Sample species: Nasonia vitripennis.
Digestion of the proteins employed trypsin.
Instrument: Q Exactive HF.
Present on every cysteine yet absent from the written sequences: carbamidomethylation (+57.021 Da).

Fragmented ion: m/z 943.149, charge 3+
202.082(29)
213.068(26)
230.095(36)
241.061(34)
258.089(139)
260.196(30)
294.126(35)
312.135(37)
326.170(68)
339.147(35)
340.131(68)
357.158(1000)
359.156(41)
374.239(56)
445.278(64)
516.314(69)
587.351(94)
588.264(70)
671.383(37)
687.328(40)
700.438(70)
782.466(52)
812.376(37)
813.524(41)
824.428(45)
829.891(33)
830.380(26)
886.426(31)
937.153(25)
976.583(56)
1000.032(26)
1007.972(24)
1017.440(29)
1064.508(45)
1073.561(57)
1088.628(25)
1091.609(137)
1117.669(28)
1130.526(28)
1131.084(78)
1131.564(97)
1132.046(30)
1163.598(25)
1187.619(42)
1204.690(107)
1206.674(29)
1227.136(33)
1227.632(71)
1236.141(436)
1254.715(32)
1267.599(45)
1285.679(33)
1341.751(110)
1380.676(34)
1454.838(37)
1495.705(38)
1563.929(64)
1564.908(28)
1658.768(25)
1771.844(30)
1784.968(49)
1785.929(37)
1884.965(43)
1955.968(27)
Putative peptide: CPVPLDFDVSNELHLDYIIAAANLK
P(correct): 99%
Alternative assignments: -
PTMs: only the fixed ones; Formula: C128H199N31O39S; Calculated monoisotopic mass: 2826.4262 Da; Matched intensity: 75%; Bonds covered: 20 of 24; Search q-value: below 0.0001; Source protein: E1 ubiquitin-activating enzyme (A0A7M7T829); Protein positions: 744-768; Neutral mass: 2826.425 Da; Residues the ladder does not order: C1-P2, D8-V9, N11-E12, L24-K25
Interpreted peaks: y2 at 260.196, y3 at 374.239, y4 at 445.278, y5 at 516.314, y6 at 587.351, y7 at 700.438, y8 at 813.524, y9 at 976.583, y10 at 1091.609, y11 at 1204.690, y12 at 1341.751, y12^2 at 671.383, y13 at 1454.838, y16 at 1784.968, y18^2 at 1000.032, y19^2 at 1073.561, y20^2 at 1131.084, y21^2 at 1187.619, y22^2 at 1236.141, y22^3 at 824.428, y23^2 at 1285.679, b2 at 258.089, b3 at 357.158, b10 at 1130.526, b14^2 at 812.376, b17^2 at 1007.972, b18^2 at 1064.508, y22-18^2 at 1227.136, y22-17^2 at 1227.632, b3-18 at 339.147, a2 at 230.095, precursor-18^3 at 937.153, internal-SN at 202.082, internal-PLD at 326.170, internal-PLDFD at 588.264